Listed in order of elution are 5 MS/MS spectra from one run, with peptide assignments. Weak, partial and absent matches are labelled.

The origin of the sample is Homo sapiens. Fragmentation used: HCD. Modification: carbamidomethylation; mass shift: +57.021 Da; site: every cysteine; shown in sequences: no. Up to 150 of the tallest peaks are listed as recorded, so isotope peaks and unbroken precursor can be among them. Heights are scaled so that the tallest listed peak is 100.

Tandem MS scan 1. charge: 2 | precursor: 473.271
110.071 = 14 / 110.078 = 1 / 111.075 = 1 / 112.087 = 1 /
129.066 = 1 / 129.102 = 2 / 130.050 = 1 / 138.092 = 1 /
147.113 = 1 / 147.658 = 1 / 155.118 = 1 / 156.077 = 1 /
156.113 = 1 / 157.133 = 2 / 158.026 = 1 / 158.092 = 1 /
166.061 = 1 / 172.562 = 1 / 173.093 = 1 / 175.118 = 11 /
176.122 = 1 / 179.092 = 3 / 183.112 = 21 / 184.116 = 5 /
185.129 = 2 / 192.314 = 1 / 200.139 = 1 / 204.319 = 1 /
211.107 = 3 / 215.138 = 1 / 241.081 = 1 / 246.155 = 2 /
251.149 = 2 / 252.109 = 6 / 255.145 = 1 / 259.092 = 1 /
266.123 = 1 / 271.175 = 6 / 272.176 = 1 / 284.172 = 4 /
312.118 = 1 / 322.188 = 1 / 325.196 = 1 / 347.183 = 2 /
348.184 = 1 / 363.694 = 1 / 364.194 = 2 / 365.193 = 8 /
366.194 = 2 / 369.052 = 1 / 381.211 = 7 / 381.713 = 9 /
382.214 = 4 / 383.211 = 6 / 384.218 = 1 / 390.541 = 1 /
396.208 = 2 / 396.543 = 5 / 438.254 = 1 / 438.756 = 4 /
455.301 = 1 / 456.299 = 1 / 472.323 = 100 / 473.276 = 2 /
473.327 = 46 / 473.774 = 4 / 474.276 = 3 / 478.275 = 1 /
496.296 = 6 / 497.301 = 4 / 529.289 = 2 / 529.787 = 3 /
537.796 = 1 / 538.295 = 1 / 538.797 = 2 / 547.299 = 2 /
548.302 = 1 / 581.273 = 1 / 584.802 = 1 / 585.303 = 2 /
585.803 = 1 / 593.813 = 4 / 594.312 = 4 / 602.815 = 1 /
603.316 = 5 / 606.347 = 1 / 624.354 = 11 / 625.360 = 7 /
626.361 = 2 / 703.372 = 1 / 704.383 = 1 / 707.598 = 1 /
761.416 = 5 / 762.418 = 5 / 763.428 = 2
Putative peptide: ALHQLHAR
Posterior probability: 0.99
Molecular formula: C41H68N16O10
Explained intensity: 22%
Observed mass: 944.527 Da
Residues the ladder does not order: A1-L2
Peak identities: 110.071 is imm. H, 624.354 is y5, 175.118 is y1, 625.360 is y5+i, 381.211 is y6^2, 496.296 is y4, 383.211 is y3, 761.416 is y6, 762.418 is y6+i, 157.133 is a2, 246.155 is y2, 626.361 is y5+2i, 763.428 is y6+2i, 185.129 is b2, 322.188 is b3, 384.218 is y3+i, 158.092 is y1-17, 111.075 is imm. H+i, 176.122 is y1+i, 112.087 is imm. R-17

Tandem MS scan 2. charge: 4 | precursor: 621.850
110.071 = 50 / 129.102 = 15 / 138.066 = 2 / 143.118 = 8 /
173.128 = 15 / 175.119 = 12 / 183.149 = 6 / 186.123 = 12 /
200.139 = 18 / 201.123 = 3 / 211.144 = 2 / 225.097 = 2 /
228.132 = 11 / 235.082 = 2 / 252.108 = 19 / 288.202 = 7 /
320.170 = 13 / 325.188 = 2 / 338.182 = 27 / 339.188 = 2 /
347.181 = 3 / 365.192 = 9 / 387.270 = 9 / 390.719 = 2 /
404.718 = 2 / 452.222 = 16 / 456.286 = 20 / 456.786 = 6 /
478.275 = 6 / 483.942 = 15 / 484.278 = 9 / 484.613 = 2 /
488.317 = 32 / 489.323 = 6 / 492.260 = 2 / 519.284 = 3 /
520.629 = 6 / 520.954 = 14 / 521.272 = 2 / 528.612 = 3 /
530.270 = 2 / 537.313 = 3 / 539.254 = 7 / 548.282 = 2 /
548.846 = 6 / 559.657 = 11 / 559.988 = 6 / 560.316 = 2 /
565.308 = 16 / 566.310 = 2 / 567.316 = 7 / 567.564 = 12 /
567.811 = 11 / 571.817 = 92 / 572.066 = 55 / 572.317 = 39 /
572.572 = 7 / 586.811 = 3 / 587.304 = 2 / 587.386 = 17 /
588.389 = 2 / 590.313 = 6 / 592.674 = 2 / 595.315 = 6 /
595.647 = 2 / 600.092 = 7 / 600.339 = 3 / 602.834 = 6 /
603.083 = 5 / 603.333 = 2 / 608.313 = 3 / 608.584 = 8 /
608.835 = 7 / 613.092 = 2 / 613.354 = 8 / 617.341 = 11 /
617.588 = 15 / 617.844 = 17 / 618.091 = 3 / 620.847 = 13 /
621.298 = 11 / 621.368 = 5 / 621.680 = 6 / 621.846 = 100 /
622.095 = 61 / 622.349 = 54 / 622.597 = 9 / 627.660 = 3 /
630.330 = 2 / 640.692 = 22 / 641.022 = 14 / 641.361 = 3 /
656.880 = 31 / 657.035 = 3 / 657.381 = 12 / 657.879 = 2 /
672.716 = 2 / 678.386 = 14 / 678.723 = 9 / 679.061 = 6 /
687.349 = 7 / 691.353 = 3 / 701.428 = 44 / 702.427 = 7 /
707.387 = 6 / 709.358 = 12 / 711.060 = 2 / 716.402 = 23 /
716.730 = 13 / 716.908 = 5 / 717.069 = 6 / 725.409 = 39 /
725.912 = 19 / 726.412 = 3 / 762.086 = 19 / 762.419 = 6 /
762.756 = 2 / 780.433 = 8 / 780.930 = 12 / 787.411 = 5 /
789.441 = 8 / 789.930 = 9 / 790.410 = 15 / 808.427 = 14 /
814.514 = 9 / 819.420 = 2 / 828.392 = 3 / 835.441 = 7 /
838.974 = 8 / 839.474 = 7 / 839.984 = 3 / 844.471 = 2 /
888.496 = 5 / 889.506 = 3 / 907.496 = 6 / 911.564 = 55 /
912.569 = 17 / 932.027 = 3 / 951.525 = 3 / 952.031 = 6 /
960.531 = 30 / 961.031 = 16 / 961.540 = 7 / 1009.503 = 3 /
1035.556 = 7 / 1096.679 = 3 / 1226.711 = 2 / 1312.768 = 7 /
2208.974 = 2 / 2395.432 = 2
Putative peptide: SLHNIGSVVQHSEGKPLNVTVIR
Posterior probability: 0.90
Molecular formula: C108H182N34O33
Explained intensity: 84%
Observed mass: 2483.371 Da
Residues the ladder does not order: G14-K15
Peak identities: 621.846 is p^4, 571.817 is y21^4, 622.095 is p^4+i, 911.564 is y8, 572.066 is y21^4+i, 622.349 is p^4+2i, 110.071 is imm. H, 701.428 is y6, 725.409 is y13^2, 572.317 is y21^4+2i, 488.317 is y4, 656.880 is y12^2, 960.531 is y18^2, 338.182 is b3, 716.402 is y20^3, 640.692 is y18^3, 456.286 is y8^2, 252.108 is internal HN, 725.912 is y13^2+i, 762.086 is y21^3, 200.139 is internal NI-28, 617.844 is p-17^4+i, 912.569 is y8+i, 587.386 is y5, 961.031 is y18^2+i, 565.308 is b5, 452.222 is b4, 483.942 is y13^3, 173.128 is a2, 617.588 is p-17^4, 641.022 is y18^3+i, 678.386 is y19^3, 808.427 is b8, 716.730 is y20^3+i, 320.170 is b3-18, 709.358 is b7, 186.123 is internal GK, 657.381 is y12^2+i, 780.930 is y14-17^2, 175.119 is y1, 559.657 is y15^3, 617.341 is p-18^4, 228.132 is internal NI, 814.514 is y7, 365.192 is internal LHN, 622.597 is p^4+3i, 678.723 is y19^3+i, 484.278 is y13^3+i, 387.270 is y3, 789.441 is y14^2, 780.433 is y14-18^2, 838.974 is y15^2, 961.540 is y18^2+2i, 1035.556 is b10, 572.572 is y21^4+3i, 839.474 is y15^2+i, 288.202 is y2, 600.092 is y22^4, 702.427 is y6+i, 1312.768 is y12, 762.419 is y21^3+i, 183.149 is internal PL-28, 559.988 is y15^3+i, 717.069 is y20^3+2i, 679.061 is y19^3+2i, 907.496 is b9, 489.323 is y4+i, 595.315 is b17^3, 548.846 is y10^2, 456.786 is y8^2+i, 478.275 is internal LHNI, 952.031 is y18-17^2, 787.411 is b15^2, 618.091 is p-17^4+2i, 537.313 is a5, 726.412 is y13^2+2i, 641.361 is y18^3+2i, 1096.679 is y10, 932.027 is y17^2, 691.353 is b7-18, 201.123 is b2, 600.339 is y22^4+i, 586.811 is b11^2, 951.525 is y18-18^2, 588.389 is y5+i, 630.330 is b12^2, 566.310 is b5+i, 211.144 is internal PL, 762.756 is y21^3+2i, 225.097 is internal HS, 325.188 is internal PLN, 595.647 is b17^3+i, 592.674 is y16^3, 657.879 is y12^2+2i, 339.188 is b3+i, 548.282 is b5-17, 404.718 is b8^2, 484.613 is y13^3+2i

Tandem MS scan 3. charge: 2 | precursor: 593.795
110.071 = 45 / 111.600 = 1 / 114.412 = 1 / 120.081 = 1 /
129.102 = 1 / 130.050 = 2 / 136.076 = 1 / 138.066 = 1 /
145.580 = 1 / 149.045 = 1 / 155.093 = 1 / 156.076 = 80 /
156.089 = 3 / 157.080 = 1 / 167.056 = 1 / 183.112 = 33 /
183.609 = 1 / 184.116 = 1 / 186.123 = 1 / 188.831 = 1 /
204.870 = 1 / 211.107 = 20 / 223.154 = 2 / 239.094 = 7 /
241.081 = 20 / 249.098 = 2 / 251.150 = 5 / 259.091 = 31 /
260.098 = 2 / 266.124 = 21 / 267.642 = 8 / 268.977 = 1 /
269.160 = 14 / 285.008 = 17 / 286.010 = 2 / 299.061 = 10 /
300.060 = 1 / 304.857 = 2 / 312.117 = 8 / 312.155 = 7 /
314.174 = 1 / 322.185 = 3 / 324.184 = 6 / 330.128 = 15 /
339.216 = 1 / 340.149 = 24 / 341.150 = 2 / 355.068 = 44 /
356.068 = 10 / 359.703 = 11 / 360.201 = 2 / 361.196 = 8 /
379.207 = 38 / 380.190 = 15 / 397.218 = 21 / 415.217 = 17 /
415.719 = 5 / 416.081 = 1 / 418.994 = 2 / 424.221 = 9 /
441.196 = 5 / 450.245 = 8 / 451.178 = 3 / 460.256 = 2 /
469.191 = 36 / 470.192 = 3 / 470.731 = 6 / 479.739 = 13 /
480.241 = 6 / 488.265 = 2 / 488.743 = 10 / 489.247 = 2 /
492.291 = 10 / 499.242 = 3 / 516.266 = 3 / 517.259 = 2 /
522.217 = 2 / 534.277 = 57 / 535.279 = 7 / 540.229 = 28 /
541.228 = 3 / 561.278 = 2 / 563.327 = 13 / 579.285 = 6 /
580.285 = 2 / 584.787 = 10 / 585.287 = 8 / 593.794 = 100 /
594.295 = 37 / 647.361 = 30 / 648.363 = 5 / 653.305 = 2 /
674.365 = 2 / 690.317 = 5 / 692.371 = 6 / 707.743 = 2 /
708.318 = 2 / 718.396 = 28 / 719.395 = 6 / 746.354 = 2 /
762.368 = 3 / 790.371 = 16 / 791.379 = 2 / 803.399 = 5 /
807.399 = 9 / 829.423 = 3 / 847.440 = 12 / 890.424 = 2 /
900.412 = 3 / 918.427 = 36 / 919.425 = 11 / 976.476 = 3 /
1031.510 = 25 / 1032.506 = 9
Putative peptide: (-17.03)-QVEEALHQLH
Posterior probability: 0.99
Molecular formula: C52H79N15O17
Explained intensity: 82%
Observed mass: 1185.575 Da
Residues the ladder does not order: Q1-V2
Peak identities: 593.794 is p^2, 156.076 is y1, 534.277 is y4, 110.071 is imm. H, 379.207 is y3-18, 594.295 is p^2+i, 918.427 is b8, 469.191 is b4, 183.112 is a2, 259.091 is internal EE, 647.361 is y5, 540.229 is b5, 718.396 is y6, 1031.510 is b9, 340.149 is b3, 266.124 is internal HQ, 397.218 is y3, 211.107 is b2, 241.081 is internal EE-18, 415.217 is y7-18^2, 790.371 is b7, 380.190 is y3-17, 330.128 is internal EEA, 269.160 is y2, 479.739 is y8-18^2, 847.440 is y7, 359.703 is y6^2, 919.425 is b8+i, 488.743 is y8^2, 584.787 is p-18^2, 492.291 is internal LHQL, 1032.506 is b9+i, 424.221 is y7^2, 585.287 is p-18^2+i, 312.117 is internal EEA-18, 450.245 is internal ALHQ, 535.279 is y4+i, 312.155 is a3, 480.241 is y8-18^2+i, 719.395 is y6+i, 324.184 is y5^2, 251.150 is y2-18, 415.719 is y7-18^2+i, 441.196 is a4, 648.363 is y5+i, 470.192 is b4+i, 829.423 is y7-18, 900.412 is b8-18, 541.228 is b5+i, 451.178 is b4-18, 322.185 is internal ALH, 976.476 is y8, 516.266 is y4-18, 341.150 is b3+i, 360.201 is y6^2+i, 791.379 is b7+i, 522.217 is b5-18, 260.098 is internal EE+i, 489.247 is y8^2+i, 184.116 is a2+i, 157.080 is y1+i, 138.066 is y1-18

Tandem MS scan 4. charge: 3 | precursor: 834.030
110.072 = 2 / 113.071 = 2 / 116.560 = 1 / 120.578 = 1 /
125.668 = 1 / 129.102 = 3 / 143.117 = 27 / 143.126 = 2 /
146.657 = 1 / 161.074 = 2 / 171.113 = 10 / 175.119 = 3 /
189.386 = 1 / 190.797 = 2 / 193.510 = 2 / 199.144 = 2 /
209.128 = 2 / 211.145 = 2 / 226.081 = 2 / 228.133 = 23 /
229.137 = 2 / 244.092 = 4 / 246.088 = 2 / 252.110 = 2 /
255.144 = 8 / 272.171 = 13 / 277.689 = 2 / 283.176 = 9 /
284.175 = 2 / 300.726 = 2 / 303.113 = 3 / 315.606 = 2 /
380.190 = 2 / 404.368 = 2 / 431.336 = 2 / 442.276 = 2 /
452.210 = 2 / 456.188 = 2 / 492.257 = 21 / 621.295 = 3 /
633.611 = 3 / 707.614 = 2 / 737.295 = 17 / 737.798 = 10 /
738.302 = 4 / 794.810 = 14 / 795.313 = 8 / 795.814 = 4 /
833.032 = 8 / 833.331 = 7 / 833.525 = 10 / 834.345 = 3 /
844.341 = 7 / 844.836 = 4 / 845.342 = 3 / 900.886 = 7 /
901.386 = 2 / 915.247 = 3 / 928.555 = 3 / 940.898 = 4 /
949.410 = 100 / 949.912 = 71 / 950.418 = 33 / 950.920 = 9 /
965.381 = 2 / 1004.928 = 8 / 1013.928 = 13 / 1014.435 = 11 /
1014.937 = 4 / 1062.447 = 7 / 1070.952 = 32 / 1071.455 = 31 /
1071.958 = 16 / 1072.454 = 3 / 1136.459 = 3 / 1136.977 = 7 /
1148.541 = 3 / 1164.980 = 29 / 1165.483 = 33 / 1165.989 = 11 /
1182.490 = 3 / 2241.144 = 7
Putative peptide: GIGMN(+0.98)EPLVDCEGYPRSDVDLY
Posterior probability: 0.55
Next best: anything else [0.45]
Observed mass: 2499.068 Da
Peak identities: 143.117 is a2, 228.133 is b3, 171.113 is b2, 1062.447 is y18-18^2, 1136.977 is y19^2, 456.188 is b5-18, 229.137 is b3+i

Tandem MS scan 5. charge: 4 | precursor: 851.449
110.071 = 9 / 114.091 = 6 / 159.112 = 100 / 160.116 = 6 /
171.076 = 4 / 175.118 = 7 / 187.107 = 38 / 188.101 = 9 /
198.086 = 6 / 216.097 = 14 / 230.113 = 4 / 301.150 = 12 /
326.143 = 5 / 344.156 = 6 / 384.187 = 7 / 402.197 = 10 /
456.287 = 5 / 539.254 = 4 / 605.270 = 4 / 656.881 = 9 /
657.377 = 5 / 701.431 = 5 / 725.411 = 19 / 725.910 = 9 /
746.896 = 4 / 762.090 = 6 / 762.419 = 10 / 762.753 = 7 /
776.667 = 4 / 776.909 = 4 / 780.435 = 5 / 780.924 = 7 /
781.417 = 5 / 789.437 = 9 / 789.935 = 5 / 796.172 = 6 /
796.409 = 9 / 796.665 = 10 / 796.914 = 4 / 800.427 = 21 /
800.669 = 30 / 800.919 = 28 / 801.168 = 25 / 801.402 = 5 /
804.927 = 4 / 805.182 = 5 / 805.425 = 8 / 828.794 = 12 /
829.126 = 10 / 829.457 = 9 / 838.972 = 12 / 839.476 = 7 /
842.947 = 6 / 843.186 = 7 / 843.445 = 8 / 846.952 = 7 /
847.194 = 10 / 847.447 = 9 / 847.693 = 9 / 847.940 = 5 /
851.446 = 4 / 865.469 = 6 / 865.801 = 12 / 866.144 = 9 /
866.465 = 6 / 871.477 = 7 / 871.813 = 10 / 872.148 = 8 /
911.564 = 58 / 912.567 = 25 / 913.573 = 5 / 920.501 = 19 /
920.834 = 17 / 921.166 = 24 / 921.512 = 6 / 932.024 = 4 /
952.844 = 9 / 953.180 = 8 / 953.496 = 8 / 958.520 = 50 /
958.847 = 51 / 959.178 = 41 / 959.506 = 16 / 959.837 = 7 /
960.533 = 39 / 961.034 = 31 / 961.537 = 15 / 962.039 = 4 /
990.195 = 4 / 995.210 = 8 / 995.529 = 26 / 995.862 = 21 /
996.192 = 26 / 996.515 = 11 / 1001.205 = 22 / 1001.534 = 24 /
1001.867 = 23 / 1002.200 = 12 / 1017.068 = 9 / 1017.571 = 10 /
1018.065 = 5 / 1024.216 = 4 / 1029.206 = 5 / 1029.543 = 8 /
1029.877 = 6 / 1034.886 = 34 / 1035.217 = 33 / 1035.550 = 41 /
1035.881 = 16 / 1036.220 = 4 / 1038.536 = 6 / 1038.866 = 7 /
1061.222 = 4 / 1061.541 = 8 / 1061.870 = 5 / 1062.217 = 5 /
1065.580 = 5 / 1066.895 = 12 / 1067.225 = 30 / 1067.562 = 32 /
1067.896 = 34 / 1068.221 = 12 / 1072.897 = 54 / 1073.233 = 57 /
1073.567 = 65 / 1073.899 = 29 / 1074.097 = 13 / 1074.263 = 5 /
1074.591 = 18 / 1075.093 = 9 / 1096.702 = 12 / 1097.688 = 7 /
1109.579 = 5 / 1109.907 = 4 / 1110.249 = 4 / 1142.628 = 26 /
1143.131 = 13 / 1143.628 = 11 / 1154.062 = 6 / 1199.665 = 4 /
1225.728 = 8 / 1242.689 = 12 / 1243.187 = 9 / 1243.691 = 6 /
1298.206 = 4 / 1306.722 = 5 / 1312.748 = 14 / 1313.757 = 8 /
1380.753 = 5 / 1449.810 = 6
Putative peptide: SVNTQNFQSLHNIGSVVQHSEGKPLNVTVIR
Posterior probability: 0.99
Molecular formula: C147H240N46O47
Explained intensity: 71%
Observed mass: 3401.767 Da
Residues the ladder does not order: S1-V2, S9-L10, S15-V16, G22-K23, P24-L25, N26-I30
Peak identities: 159.112 is a2, 1073.567 is y29^3+2i, 911.564 is y8, 1073.233 is y29^3+i, 1072.897 is y29^3, 958.847 is y26^3+i, 958.520 is y26^3, 959.178 is y26^3+2i, 1035.550 is y28^3+2i, 960.533 is y18^2, 187.107 is b2, 1034.886 is y28^3, 1035.217 is y28^3+i, 961.034 is y18^2+i, 1073.899 is y29^3+3i, 1142.628 is y21^2, 912.567 is y8+i, 1001.534 is y27^3+i, 921.166 is y25^3+2i, 1001.867 is y27^3+2i, 1001.205 is y27^3, 725.411 is y13^2, 920.501 is y25^3, 1074.591 is y20^2+i, 920.834 is y25^3+i, 1035.881 is y28^3+3i, 959.506 is y26^3+3i, 961.537 is y18^2+2i, 216.097 is internal NT, 1312.748 is y12, 1074.097 is y20^2, 1143.131 is y21^2+i, 1002.200 is y27^3+3i, 1242.689 is y23^2, 301.150 is b3, 828.794 is y23^3, 838.972 is y15^2, 1143.628 is y21^2+2i, 847.194 is p-17^4, 1017.571 is y19^2+i, 762.419 is y21^3+i, 871.813 is y24^3+i, 829.126 is y23^3+i, 402.197 is b4, 1243.187 is y23^2+i, 847.447 is p-17^4+i, 725.910 is y13^2+i, 1017.068 is y19^2, 656.881 is y12^2, 829.457 is y23^3+2i, 188.101 is internal NT-28, 847.693 is p-17^4+2i, 110.071 is imm. H, 1075.093 is y20^2+2i, 789.437 is y14^2, 1225.728 is y11, 1313.757 is y12+i, 805.425 is y29^4+2i, 872.148 is y24^3+2i, 762.753 is y21^3+2i, 175.118 is y1, 871.477 is y24^3, 780.924 is y14-17^2, 846.952 is p-18^4, 384.187 is b4-18, 839.476 is y15^2+i, 344.156 is internal NTQ, 1243.691 is y23^2+2i, 762.090 is y21^3, 160.116 is a2+i, 1154.062 is b21^2, 1449.810 is y13, 198.086 is internal NT-18, 805.182 is y29^4+i, 780.435 is y14-18^2, 913.573 is y8+2i, 657.377 is y12^2+i, 1018.065 is y19^2+2i, 326.143 is internal NTQ-18, 1306.722 is y24^2, 847.940 is p-17^4+3i, 789.935 is y14^2+i, 1065.580 is y20-17^2, 456.287 is y8^2, 701.431 is y6, 804.927 is y29^4, 851.446 is p^4, 932.024 is y17^2, 962.039 is y18^2+3i, 230.113 is internal TQ, 1298.206 is y24-17^2